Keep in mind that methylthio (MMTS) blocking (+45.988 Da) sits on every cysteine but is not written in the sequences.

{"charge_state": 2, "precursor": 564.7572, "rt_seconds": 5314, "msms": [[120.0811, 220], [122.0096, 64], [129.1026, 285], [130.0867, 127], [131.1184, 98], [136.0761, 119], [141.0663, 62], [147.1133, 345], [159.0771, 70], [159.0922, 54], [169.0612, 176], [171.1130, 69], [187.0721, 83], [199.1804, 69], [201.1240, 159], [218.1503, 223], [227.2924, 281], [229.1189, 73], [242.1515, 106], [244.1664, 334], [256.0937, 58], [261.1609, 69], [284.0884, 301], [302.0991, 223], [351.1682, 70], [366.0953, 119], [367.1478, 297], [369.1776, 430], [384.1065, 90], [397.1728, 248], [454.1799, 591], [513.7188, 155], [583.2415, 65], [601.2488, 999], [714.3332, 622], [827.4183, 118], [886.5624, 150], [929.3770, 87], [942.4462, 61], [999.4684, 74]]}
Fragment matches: 147.1133: y1 +K; 218.1503: y2 +A; 367.1478: y3 +C; 454.1799: y4 +S; 601.2488: y5 +F; 714.3332: y6 +L; 827.4183: y7 +L; 942.4462: y8 +D; 999.4684: y9 +G; 187.0721: b2 +EG; 302.0991: b3 +D; 129.1026: y1-H2O; 130.0867: y1-NH3; 201.1240: y2-NH3; 583.2415: y5-H2O; 169.0612: b2-H2O; 284.0884: b3-H2O; 397.1728: b4-H2O; 159.0771: a2; 229.1189: internal DL; 261.1609: internal LF; 366.0953: internal FSC-H2O; 384.1065: internal FSC; 120.0811: imm. F
Best hit: EGDLLFSCAK (0.99)
PTMs: only the fixed ones | Chemical formula: C48H77N11O16S2 | Monoisotopic mass: 1127.4991 Da | Mass error: +0.6 ppm | Observed mass: 1127.500 Da | Residues the ladder does not order: none

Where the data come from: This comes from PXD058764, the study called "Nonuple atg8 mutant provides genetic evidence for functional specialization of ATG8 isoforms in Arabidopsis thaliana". Taxonomy: Arabidopsis thaliana. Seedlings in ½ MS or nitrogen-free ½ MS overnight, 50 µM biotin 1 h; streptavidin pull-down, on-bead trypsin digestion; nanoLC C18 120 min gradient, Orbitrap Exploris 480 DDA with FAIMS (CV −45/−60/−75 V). Sample details: strain: Col-0; material: seedlings, 7-day-old; extract: streptavidin pull-down of biotinylated proteins, on-bead trypsin digest. Proteins were subjected to digestion with trypsin. Measured on Orbitrap Exploris 480 (HCD).